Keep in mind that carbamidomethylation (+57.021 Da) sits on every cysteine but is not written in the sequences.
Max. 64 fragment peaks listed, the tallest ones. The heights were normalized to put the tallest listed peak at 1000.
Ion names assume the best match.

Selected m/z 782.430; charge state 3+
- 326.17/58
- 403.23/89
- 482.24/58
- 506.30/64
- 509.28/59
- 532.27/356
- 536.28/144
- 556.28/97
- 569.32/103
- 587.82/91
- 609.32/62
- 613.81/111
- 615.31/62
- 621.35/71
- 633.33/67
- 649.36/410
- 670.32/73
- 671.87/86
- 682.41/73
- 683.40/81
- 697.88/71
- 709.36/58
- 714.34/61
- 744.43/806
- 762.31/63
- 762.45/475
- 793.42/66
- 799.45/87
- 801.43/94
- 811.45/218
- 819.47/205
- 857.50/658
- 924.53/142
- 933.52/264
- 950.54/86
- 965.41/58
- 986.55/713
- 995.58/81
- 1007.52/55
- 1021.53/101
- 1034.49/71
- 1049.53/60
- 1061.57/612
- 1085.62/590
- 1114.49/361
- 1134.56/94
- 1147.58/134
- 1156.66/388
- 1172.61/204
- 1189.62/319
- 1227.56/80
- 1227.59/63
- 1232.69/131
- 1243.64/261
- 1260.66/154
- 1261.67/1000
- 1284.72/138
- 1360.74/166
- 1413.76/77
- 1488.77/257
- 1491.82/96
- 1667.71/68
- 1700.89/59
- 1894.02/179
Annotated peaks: y3 at 403.23, y4 at 532.27, b5 at 536.28, b6 at 649.36, b13-17^2 at 671.87, y12-18^2 at 697.88, y6 at 744.43, b7 at 762.45, b15^2 at 801.43, b8 at 819.47, y7 at 857.50, b9 at 933.52, y8 at 986.55, b10 at 1061.57, y9 at 1085.62, y10 at 1156.66, b11-17 at 1172.61, b11 at 1189.62, b12-17 at 1243.64, b12 at 1260.66, y11 at 1284.72, b14 at 1488.77
Possible sequences:
* LIHDGILGNQQAVELLVEEVR, probability 0.99
Molecular formula: C103H173N29O33; Explained intensity: 60%; Backbone bonds with an ion: 13 of 20; Species: Mus musculus; Neutral mass: 2344.268 Da; Order not fixed by the main ion series: L1-G5, L16-V17, E19-R21

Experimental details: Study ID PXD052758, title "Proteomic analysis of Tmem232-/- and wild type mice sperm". The material is from Mus musculus. The sample: material: sperm from caudal epididymis; time: 8 weeks old; multiplexed genotypes: Tmem232 knockout and wild type. Proteins were subjected to digestion with trypsin. Tandem mass spectra were obtained on timsTOF Pro. These are deconvoluted peaks, so an ion of higher charge, the precursor included, can appear at its 1+ m/z.